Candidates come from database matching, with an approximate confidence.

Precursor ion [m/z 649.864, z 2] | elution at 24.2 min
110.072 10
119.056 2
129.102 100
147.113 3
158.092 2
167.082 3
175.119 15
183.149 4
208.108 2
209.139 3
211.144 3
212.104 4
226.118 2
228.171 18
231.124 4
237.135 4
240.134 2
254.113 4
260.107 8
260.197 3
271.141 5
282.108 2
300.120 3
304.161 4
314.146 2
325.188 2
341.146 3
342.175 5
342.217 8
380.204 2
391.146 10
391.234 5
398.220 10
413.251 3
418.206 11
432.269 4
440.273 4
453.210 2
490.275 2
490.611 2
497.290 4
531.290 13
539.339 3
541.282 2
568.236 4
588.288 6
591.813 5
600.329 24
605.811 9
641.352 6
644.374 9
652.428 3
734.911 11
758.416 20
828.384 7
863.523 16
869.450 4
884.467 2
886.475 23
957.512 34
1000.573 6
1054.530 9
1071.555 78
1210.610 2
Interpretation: VKNAQNLLNER
Chance of being right: 99%
Lower-ranked matches: -
Modified residues: none
Share of listed intensity explained: 50%
Backbone bonds with an ion: 10 of 10
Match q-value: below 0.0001
Protein: Nebulin (Neb, A0A571BF58)
Protein positions: 4374-4384
Species: Mus musculus
Stretches of unproven order: none
Assignments: 158.092 (y1-17) | 175.119 (y1) | 211.144 (b2-17) | 228.171 (b2) | 304.161 (y2) | 314.146 (NAQ internal) | 325.188 (b3-17) | 342.217 (b3) | 413.251 (b4) | 418.206 (y3) | 531.290 (y4) | 591.813 (y10-17^2+) | 600.329 (y10^2+) | 641.352 (precursor-17^2+) | 644.374 (y5) | 758.416 (y6) | 869.450 (y7-17) | 886.475 (y7) | 957.512 (y8) | 1054.530 (y9-17) | 1071.555 (y9)

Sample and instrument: This one is from Mus musculus. The proteins underwent trypsin digestion. The measurements used Q Exactive HF as the mass spectrometer and HCD for fragmentation.